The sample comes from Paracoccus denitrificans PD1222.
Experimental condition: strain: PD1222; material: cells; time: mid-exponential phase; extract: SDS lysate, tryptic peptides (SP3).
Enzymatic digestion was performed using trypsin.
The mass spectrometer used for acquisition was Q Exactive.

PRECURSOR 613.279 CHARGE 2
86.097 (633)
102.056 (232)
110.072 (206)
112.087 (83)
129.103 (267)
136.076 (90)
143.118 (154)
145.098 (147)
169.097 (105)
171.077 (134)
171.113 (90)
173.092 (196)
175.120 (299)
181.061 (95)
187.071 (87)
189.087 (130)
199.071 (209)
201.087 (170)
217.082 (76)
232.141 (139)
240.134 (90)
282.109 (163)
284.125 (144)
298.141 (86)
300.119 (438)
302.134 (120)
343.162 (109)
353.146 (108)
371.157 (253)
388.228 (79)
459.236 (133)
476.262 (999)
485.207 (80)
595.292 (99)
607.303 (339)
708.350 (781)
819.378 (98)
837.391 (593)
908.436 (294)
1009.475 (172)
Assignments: 175.120 (y_1+); 232.141 (y_2+); 476.262 (y_4+); 607.303 (y_5+); 708.350 (y_6+); 837.391 (y_7+); 908.436 (y_8+); 1009.475 (y_9+); 217.082 (b_2+); 459.236 (y_4-NH3+); 819.378 (y_7-H2O+); 199.071 (b_2-H2O+); 300.119 (b_3-H2O+); 371.157 (b_4-H2O+); 102.056 (a_1+); 189.087 (a_2+); 145.098 (internal-TA-CO); 173.092 (internal-TA); 201.087 (internal-AE); 284.125 (internal-TAE-H2O); 302.134 (internal-TAE); 112.087 (immonium R-NH3)
Best match: ESTAETMPFGR
Confidence in the match: 99%
Alternatives: none found
Modified residues: none; Chemical formula: C51H80N14O19S; Explained intensity: 69%; From protein: tRNA uridine(34) hydroxylase (trhO, A1B0B8); Species: Paracoccus denitrificans; Residues the ladder does not order: E1-S2, P8-F9